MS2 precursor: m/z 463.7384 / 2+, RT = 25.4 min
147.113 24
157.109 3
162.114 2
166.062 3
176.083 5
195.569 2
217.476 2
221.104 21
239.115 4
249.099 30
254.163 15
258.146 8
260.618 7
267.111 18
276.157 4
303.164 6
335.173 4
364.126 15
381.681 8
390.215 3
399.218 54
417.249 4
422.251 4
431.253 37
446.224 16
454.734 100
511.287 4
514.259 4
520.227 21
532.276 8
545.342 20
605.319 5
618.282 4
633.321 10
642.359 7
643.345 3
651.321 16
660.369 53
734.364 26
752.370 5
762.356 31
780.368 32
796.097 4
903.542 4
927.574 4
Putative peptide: EHDRLEK (prob. 95%)
PTMs: none
Molecular formula: C38H63N13O14
Mass error: +0.5 ppm
Matched intensity: 70%
Residues whose order the peaks leave open: R4-L5
Interpreted peaks: y1 = 147.113, a2 = 239.115, b2-18 = 249.099, y2-18 = 258.146, b4-18^2 = 260.618, b2 = 267.111, y2 = 276.157, b3-18 = 364.126, b6-18^2 = 381.681, y6-18^2 = 390.215, y6^2 = 399.218, precursor-18^2 = 454.734, b4-18 = 520.227, y4 = 545.342, y5-18 = 642.359, y5-17 = 643.345, b5 = 651.321, y5 = 660.369, a6 = 752.370, b6-18 = 762.356, b6 = 780.368

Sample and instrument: In terms of species, the sample is from Arabidopsis thaliana. The proteins were cleaved with trypsin.